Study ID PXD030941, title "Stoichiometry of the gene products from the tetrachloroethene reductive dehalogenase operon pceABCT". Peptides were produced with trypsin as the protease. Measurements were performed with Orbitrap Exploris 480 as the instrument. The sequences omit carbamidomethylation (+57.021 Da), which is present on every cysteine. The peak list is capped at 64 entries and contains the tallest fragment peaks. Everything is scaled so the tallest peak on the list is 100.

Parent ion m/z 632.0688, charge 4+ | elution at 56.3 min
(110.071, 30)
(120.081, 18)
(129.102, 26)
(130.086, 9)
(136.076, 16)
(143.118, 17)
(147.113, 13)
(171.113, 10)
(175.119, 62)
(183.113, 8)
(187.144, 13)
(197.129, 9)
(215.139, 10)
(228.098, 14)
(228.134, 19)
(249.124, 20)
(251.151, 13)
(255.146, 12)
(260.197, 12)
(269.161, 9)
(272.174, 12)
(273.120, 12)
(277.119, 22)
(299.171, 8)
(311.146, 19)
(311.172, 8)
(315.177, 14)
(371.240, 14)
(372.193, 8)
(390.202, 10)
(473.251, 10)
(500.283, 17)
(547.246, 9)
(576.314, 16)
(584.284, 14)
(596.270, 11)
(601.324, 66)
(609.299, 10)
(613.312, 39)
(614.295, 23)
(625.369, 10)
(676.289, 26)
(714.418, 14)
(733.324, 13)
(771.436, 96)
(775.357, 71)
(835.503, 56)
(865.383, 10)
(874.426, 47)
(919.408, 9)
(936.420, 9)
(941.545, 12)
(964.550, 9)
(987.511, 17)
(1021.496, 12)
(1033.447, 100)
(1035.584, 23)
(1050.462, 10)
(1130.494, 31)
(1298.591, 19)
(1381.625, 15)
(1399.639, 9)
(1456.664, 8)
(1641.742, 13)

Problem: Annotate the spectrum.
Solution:
Imm-H: 110.071
internal GI-28: 143.118
internal GI: 171.113
y1: 175.119
internal LT-28: 187.144
internal VP: 197.129
internal LT: 215.139
internal GIG: 228.134
b2: 251.151
y2-17: 255.146
y2: 272.174
internal QGI: 299.171
y3: 371.240
y4: 500.283
b5: 596.270
y5: 601.324
y6: 714.418
b6: 733.324
y7: 771.436
b7: 919.408
y9: 941.545
b8: 1033.447
b9: 1130.494
b11: 1298.591
b12-18: 1381.625
b12: 1399.639
b13: 1456.664
b15: 1641.742

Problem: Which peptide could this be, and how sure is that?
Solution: IHDTEHWNPPATGQGIGLTEVPR
Estimated probability: 0.99